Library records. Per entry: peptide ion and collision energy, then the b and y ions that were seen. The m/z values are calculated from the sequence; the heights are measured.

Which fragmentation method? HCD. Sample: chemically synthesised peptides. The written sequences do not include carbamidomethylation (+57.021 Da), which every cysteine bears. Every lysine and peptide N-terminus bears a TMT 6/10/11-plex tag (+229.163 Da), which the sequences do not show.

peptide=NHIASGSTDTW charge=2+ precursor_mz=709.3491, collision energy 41
205.10=12.0[y1+]  306.14=6.0[y2+]
344.21=25.0[b1+]  376.72=3.0[b5++]
405.23=2.0[b6++]  481.27=100.0[b2+]
594.36=30.0[b3+]  665.39=14.0[b4+]
752.43=5.0[b5+]  809.45=5.0[b6+]
896.48=2.0[b7+]  1112.55=3.0[b9+]

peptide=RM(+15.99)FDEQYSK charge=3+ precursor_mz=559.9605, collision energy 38
193.64=7.4[b1++]  232.16=2.9[y2++]
267.16=1.5[b2++]  313.69=2.9[y3++]
376.28=38.2[y1+]  386.27=4.4[b1+]
398.20=38.2[b4++]  462.73=11.8[b5++]
463.31=100.0[y2+]  526.76=11.8[b6++]
626.37=52.9[y3+]  754.43=16.2[y4+]
795.40=1.5[b4+]  883.47=29.4[y5+]
924.44=1.5[b5+]  998.50=1.5[y6+]
1052.50=1.5[b6+]  1145.57=2.9[y7+]

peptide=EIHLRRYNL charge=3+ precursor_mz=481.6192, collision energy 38
132.10=20.0[y1+]  246.14=5.7[y2+]
305.18=40.0[b3++]  359.21=100.0[b1+]
361.21=5.7[y5++]  417.75=5.7[y6++]
439.77=11.4[b5++]  486.28=25.7[y7++]
517.82=5.7[b6++]  542.82=25.7[y8++]
565.31=11.4[y4+]  599.36=5.7[b7++]
609.36=37.1[b3+]  722.44=5.7[b4+]

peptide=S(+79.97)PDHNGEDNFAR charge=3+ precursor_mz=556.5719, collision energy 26
175.12=65.0[y1+]  246.16=5.0[y2+]
373.66=86.0[b4++]  393.22=7.0[y3+]
397.17=61.0[b1+]  430.68=75.0[b5++]
459.19=23.0[b6++]  461.70=4.0[y8++]
507.27=52.0[y4+]  523.71=23.0[b7++]
530.23=100.0[y9++]  581.22=17.0[b8++]
609.25=45.0[b3+]  622.29=35.0[y5+]
636.27=39.0[y11++]  638.25=14.0[b9++]
711.78=8.0[b10++]  746.31=16.0[b4+]
751.34=25.0[y6+]  808.36=82.0[y7+]
922.40=48.0[y8+]

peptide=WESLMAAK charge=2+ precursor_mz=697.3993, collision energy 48
376.28=80.0[y1+]  416.25=80.0[b1+]
447.31=53.0[y2+]  518.35=38.0[y3+]
545.29=95.0[b2+]  632.32=100.0[b3+]
649.39=24.0[y4+]  745.41=54.0[b4+]
762.47=7.0[y5+]  849.51=10.0[y6+]
876.45=29.0[b5+]  947.49=10.0[b6+]
978.55=4.0[y7+]  1018.52=2.0[b7+]